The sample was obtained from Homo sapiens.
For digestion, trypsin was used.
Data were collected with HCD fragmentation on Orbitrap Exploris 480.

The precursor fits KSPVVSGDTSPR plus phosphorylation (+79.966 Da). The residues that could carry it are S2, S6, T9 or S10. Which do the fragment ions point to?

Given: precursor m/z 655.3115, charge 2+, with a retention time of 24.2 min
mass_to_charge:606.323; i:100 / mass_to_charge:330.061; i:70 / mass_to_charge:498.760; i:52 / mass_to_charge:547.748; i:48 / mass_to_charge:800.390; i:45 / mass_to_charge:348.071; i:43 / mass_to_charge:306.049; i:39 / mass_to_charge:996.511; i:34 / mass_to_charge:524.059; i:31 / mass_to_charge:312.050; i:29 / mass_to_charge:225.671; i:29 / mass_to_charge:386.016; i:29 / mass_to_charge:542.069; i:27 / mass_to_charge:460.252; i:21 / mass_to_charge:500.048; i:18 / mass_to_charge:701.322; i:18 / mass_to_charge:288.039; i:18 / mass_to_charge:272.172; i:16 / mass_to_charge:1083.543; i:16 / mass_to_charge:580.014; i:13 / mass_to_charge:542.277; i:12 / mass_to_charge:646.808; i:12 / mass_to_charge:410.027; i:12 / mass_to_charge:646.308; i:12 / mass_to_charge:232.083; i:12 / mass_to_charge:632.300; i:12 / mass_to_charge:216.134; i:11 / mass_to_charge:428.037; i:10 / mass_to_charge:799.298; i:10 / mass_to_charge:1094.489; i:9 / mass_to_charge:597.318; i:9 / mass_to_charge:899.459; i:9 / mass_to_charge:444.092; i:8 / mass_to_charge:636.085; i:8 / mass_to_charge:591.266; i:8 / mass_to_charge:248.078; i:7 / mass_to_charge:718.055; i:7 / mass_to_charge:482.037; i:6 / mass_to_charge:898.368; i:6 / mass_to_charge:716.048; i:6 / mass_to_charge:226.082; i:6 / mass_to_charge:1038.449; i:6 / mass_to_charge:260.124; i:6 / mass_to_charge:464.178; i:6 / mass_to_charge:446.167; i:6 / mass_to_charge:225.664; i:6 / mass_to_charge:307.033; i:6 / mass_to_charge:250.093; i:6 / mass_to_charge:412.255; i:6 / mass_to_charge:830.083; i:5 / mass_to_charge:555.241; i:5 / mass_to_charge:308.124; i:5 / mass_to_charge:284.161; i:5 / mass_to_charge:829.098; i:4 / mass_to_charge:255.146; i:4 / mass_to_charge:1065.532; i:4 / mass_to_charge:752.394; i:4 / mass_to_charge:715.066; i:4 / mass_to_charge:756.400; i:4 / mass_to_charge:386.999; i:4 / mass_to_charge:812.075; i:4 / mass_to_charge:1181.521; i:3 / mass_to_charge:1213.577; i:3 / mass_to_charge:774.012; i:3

What is seen for y4 at 460.252 and y6 at 632.300 fits S6 and does not fit T9. b2 at 216.134, y10^2 at 547.748 and y7 at 799.298: consistent with S6, not with S2. There is a fit between y4 at 460.252 and y6 at 632.300 and S6, and none between y4 at 460.252 and y6 at 632.300 and S10. With the modification at S6, the peptide reads KSPVVS(+79.97)GDTSPR.

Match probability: 99%
Explained peaks:
  216.134 b2
  255.146 y2-NH3
  272.172 y2
  284.161 int(SPV)
  412.255 b4
  460.252 y4
  498.760 y10-H3PO4^2
  542.277 y11-H3PO4^2
  547.748 y10^2
  591.266 y11^2
  606.323 parent-H3PO4^2
  632.300 y6
  646.308 parent-H2O^2
  646.808 parent-H2O^2 iso1
  701.322 y7-H3PO4
  752.394 b8-H3PO4
  799.298 y7
  800.390 y8-H3PO4
  898.368 y8
  899.459 y9-H3PO4
  996.511 y10-H3PO4
  1038.449 b10
  1083.543 y11-H3PO4
  1094.489 y10
  1181.521 y11